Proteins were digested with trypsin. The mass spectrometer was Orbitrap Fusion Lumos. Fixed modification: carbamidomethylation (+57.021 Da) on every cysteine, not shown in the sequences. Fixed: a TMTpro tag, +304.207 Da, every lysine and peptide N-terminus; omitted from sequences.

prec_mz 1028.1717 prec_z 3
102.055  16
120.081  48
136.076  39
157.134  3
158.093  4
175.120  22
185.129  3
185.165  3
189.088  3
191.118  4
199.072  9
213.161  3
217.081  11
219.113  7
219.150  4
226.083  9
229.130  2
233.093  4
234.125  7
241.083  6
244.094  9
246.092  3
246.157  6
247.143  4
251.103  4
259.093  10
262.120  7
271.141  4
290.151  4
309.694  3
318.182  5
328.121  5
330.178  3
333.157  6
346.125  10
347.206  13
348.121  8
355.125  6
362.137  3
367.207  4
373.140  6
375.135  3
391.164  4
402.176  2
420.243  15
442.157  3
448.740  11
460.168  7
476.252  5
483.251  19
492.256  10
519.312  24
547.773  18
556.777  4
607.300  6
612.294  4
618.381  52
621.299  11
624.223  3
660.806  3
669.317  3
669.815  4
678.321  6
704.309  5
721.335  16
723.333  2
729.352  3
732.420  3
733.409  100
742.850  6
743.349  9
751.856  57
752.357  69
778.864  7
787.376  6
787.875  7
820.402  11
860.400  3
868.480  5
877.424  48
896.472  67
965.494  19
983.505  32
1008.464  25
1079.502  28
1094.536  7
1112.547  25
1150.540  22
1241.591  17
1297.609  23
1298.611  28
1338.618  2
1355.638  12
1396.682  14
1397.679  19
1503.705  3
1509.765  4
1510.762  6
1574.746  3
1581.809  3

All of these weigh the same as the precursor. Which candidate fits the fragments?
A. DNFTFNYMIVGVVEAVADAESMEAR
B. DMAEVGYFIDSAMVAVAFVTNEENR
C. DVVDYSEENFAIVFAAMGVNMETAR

DVVDYSEENFAIVFAAMGVNMETAR, candidate C. Number of matched b and y ions: 3 for A, 4 for B and 22 for C.

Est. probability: 99%
Matched peaks: 102.055: E immonium, 120.081: F immonium, 136.076: Y immonium, 157.134: internal AI-CO, 158.093: y1-NH3, 175.120: y1, 185.129: internal AI, 185.165: internal IV-CO, 189.088: internal SE-CO, 191.118: internal FA-CO, 199.072: internal SE-H2O, 213.161: internal IV, 217.081: internal SE, 219.113: internal FA, 219.150: internal VF-CO, 226.083: internal EN-H2O, 229.130: y2-NH3, 233.093: internal YS-H2O, 234.125: internal NF-CO, 241.083: internal EE-H2O, 244.094: internal EN, 246.092: internal NM, 246.157: y2, 247.143: internal VF, 251.103: internal YS, 259.093: internal EE, 262.120: internal NF, 271.141: internal GVN, 290.151: internal FAA, 318.182: internal VFA, 330.178: y3-NH3, 333.157: internal NFA, 346.125: internal SEE, 347.206: y3, 355.125: internal EEN-H2O, 362.137: internal MET, 373.140: internal EEN, 375.135: internal NME, 391.164: internal ENF, 420.243: b1, 460.168: internal SEEN, 476.252: y4, 519.312: b2, 618.381: b3, 704.309: y6-NH3, 721.335: y6, 733.409: b4, 820.402: y7, 860.400: y8-NH3, 868.480: a5, 877.424: y8, 896.472: b5, 965.494: b6-H2O, 983.505: b6, 1008.464: y9, 1079.502: y10, 1094.536: b7-H2O, 1112.547: b7, 1150.540: y11, 1241.591: b8, 1297.609: y12, 1298.611: y12 M+1, 1338.618: b9-NH3, 1355.638: b9, 1396.682: y13, 1397.679: y13 M+1, 1509.765: y14, 1510.762: y14 M+1